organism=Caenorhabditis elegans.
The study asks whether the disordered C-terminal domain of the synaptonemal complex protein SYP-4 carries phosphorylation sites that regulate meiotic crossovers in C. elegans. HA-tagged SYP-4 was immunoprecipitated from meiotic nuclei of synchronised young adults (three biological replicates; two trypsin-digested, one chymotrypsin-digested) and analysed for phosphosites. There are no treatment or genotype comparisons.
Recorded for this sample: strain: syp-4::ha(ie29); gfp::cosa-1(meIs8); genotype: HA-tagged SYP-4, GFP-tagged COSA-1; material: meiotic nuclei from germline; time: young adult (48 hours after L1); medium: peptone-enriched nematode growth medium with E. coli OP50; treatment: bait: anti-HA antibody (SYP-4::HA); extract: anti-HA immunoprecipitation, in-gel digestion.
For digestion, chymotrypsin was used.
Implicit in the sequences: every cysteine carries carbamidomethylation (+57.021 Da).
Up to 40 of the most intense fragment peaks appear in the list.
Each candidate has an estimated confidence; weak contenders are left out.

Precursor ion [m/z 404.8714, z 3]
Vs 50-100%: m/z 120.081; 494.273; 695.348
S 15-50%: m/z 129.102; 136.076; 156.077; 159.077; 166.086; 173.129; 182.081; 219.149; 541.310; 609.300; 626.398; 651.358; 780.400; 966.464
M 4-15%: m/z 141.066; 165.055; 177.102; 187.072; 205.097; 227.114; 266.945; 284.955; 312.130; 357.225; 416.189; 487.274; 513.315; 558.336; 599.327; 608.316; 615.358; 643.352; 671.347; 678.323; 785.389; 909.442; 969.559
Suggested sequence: VFGEEARKNY, 0.99
Modifications: none; Chemical formula: C54H81N15O17; Theoretical neutral mass: 1211.5935 Da; Mass error: -0.9 ppm; Share of listed intensity explained: 31%; Protein: Nucleolar pre-ribosomal-associated protein 1 C-terminal domain-containing protein (urb-1, O16515); Location: 93-102; Organism: Caenorhabditis elegans
Fragment annotation:
y1 +Y 182.08
y5 651.36
y6 +E 780.40
y7 +E 909.44
y8 +G 966.46
a2 219.15
Imm-F 120.08
Imm-Y 136.08